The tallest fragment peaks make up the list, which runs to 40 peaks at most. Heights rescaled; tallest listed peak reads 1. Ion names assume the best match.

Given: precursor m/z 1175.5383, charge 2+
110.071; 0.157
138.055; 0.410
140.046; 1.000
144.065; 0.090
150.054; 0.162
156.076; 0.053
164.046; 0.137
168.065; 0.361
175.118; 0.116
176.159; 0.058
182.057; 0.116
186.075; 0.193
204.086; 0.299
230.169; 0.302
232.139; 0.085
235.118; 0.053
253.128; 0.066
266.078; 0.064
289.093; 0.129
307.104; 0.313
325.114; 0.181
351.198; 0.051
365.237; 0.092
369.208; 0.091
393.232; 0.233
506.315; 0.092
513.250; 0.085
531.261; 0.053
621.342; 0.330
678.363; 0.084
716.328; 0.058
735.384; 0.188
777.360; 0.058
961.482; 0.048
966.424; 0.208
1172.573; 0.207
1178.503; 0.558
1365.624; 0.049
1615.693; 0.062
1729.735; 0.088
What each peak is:
m/z 175.12: y1
m/z 230.17: tag ion
m/z 365.24: a1
m/z 393.23: b1
m/z 506.32: b2
m/z 621.34: b3
m/z 678.36: b4
m/z 735.38: b5
m/z 966.42: y7
m/z 1172.57: b10
m/z 1178.50: y9
m/z 1615.69: y14
m/z 1729.74: y16
Candidate: (tmt)-YIDGGPPAGDPDMSC(cam)NLWR - probable
Elemental formula: C99[13C]4H153N26[15N]O32S2
Calculated monoisotopic mass: 2349.0721 Da
Mass error: -4.3 ppm
Taxon: Nematostella vectensis
Precursor neutral mass: 2349.062 Da
Residues the ladder does not order: P6-D10, P11-D12, M13-W18

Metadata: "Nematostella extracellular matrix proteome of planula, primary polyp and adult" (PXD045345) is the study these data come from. Species: Nematostella vectensis. Experimental condition: material: decellularized mesoglea (extracellular matrix). The digestion used trypsin. Measured on Q Exactive.